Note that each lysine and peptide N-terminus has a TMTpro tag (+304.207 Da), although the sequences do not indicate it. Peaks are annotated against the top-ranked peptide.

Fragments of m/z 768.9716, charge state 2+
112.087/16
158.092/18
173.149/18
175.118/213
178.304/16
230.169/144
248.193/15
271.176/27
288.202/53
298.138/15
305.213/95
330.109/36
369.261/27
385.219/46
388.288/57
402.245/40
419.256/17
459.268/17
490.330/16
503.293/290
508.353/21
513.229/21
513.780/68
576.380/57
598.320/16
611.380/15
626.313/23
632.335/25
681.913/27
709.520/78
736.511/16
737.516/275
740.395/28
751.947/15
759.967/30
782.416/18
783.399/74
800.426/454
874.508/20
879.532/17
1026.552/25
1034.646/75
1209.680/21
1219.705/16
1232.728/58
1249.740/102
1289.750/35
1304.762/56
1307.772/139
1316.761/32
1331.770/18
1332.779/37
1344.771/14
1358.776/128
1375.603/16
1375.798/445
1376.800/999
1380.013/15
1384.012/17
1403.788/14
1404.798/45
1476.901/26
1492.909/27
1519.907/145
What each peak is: 112.087 imm R-NH3, 158.092 y1-NH3, 175.118 y1, 271.176 y2-NH3, 288.202 y2, 298.138 PAE internal, 305.213 cleaved tag, 385.219 y3-NH3, 402.245 y3, 503.293 y4, 513.229 PAETN internal, 626.313 PAETNL internal, 632.335 y5, 681.913 b7(2+), 709.520 a1, 737.516 b1, 759.967 p-H2O(2+), 782.416 y7-H2O, 783.399 y7-NH3, 800.426 y7, 1034.646 b4, 1249.740 b6
Top hit: KPAETNLR (99%)
Modified residues: only the fixed ones
Calculated mass: 1535.9281 Da
Explained intensity: 40%
Cleavages seen: 6 of 7
Neutral mass: 1535.929 Da
Order not shown by the fragments: P2-A3

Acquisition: Biological source: Mus musculus. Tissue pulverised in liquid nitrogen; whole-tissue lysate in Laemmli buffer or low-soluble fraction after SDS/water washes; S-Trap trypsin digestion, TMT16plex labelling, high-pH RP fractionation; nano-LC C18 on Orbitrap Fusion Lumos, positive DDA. Experimental condition: strain: C57BL/6J; genotype: wild type; mixed in run: ages 6, 15, 24 and 30 months. Protease for the digest: trypsin. Spectra from Orbitrap Fusion Lumos.